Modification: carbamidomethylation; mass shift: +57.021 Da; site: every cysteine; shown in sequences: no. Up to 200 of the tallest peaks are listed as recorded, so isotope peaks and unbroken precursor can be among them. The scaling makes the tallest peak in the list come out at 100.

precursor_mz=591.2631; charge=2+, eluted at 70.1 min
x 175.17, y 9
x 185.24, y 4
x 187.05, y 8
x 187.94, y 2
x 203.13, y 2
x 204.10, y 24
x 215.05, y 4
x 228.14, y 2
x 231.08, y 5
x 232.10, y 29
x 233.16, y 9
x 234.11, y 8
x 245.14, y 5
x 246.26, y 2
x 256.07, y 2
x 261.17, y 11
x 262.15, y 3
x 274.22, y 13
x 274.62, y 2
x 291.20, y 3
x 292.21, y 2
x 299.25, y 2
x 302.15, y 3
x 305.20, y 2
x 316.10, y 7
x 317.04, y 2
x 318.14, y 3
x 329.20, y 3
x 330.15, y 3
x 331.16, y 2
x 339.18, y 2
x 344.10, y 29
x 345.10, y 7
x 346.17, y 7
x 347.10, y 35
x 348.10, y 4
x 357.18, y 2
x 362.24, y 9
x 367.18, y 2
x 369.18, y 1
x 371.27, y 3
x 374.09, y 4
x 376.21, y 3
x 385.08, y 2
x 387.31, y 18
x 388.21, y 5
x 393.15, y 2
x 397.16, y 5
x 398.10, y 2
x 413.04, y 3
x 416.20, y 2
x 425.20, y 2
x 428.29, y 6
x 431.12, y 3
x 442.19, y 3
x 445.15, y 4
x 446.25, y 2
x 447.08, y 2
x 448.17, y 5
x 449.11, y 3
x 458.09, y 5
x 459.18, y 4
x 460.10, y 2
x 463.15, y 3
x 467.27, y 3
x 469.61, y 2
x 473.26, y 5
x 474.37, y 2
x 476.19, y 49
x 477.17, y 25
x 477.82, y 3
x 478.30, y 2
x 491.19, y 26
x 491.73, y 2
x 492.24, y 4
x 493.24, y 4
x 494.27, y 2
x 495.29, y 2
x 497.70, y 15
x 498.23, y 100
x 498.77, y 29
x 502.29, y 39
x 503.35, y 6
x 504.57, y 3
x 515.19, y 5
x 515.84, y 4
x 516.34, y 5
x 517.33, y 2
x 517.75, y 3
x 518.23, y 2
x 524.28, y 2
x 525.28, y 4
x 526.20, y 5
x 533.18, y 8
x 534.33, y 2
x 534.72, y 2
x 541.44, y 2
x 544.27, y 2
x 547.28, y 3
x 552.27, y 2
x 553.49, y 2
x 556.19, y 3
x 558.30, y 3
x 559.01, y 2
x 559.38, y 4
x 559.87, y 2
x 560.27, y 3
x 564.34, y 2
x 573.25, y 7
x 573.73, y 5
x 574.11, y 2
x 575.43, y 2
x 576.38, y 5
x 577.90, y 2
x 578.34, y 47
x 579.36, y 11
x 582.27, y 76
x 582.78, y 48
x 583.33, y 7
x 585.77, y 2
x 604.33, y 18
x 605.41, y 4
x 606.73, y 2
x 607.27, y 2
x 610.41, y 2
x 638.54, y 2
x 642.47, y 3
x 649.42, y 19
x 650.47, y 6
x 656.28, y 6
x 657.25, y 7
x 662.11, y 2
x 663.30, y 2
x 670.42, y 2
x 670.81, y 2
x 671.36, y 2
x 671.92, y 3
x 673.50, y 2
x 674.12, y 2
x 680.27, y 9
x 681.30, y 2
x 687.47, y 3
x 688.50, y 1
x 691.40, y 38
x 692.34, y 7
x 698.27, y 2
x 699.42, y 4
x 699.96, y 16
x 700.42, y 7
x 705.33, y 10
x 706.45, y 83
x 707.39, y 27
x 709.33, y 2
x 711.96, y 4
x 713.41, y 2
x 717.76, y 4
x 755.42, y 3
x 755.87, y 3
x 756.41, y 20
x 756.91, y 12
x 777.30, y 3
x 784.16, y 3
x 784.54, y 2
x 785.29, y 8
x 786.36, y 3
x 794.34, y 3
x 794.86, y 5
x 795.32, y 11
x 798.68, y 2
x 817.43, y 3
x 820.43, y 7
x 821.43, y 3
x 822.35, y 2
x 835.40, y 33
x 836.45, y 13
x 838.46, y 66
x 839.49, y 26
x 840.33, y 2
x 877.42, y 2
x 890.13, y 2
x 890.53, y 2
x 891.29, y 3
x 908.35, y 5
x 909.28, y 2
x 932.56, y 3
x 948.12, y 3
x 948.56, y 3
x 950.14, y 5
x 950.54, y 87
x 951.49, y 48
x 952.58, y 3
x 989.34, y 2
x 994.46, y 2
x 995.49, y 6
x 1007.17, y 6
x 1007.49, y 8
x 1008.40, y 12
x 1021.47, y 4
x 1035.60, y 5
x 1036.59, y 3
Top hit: CADEGFDLVR
How sure: 0.99
Next best: none
Backbone bonds with an ion: 8 of 9
Taxon: Prymnesium parvum
Measured neutral mass: 1180.512 Da
Assigned peaks: 175.17 -> y1 +R, 274.22 -> y2 +V, 387.31 -> y3 +L, 502.29 -> y4 +D, 649.42 -> y5 +F, 706.45 -> y6 +G, 835.40 -> y7 +E, 950.54 -> y8 +D, 232.10 -> b2 +CA, 347.10 -> b3 +D, 476.19 -> b4 +E, 533.18 -> b5 +G, 680.27 -> b6 +F, 795.32 -> b7 +D, 908.35 -> b8 +L, 1007.49 -> b9 +V, 817.43 -> y7-H2O, 329.20 -> b3-H2O, 515.19 -> b5-H2O, 777.30 -> b7-H2O, 204.10 -> a2, 448.17 -> a4, 582.27 -> precursor-H2O²⁺, 388.21 -> y3 isotope, 503.35 -> y4 isotope, 534.33 -> b5 isotope, 650.47 -> y5 isotope, 681.30 -> b6 isotope, 707.39 -> y6 isotope, 836.45 -> y7 isotope, 909.28 -> b8 isotope, 951.49 -> y8 isotope

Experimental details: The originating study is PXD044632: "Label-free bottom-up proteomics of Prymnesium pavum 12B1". The specimen is from Prymnesium parvum. Experimental condition: strain: 12B1; material: lyophilized cell pellet; extract: tryptic peptides (urea/SDS lysate). Protein digestion was performed with trypsin. Fragmentation: CID; instrument: Orbitrap Fusion. Fragment tolerance: 0.5 m/z.